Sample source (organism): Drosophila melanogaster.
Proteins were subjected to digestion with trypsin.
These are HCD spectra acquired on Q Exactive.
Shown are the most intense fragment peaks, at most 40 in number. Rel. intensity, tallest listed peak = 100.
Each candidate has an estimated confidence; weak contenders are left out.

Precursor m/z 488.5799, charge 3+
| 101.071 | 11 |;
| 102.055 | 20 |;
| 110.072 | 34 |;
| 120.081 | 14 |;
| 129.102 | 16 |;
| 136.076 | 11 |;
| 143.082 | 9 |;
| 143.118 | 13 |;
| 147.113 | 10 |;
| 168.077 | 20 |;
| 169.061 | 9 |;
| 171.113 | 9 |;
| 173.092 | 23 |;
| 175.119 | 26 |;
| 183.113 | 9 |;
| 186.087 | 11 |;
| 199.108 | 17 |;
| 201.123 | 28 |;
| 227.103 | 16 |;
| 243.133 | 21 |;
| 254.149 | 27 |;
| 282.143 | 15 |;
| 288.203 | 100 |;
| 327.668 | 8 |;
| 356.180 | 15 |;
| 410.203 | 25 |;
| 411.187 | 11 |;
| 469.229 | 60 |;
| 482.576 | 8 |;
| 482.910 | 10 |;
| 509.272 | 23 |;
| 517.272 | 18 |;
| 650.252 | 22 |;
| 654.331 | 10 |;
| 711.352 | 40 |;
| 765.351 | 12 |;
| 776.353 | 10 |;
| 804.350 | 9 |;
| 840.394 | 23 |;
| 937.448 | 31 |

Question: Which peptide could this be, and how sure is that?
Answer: QGIEVPEGHNDLR
Chance of being right: 99%
Runners-up: -

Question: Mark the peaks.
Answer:
y1 175.119
y2 288.203
y4 517.272
y5 654.331
y5(2+) 327.668
y6 711.352
y6(2+) 356.180
y7 840.394
y8 937.448
y8(2+) 469.229
b2 186.087
b2-H2O 168.077
b2-NH3 169.061
b3-NH3 282.143
b4-H2O 410.203
b4-NH3 411.187
b5-H2O 509.272
a1 101.071
parent-H2O(3+) 482.576
GI-CO internal 143.118
GI internal 171.113
PE-CO internal 199.108
PE internal 227.103
IE internal 243.133
PEGHND internal 650.252
imm(E) 102.055
imm(H) 110.072
parent-H2O(3+) isotope 482.910

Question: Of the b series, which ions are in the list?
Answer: b2.

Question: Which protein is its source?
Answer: Branchpoint-bridging protein (SF1, Q9VEJ1), residues 483 to 495; number of other genes with the same peptide: 1.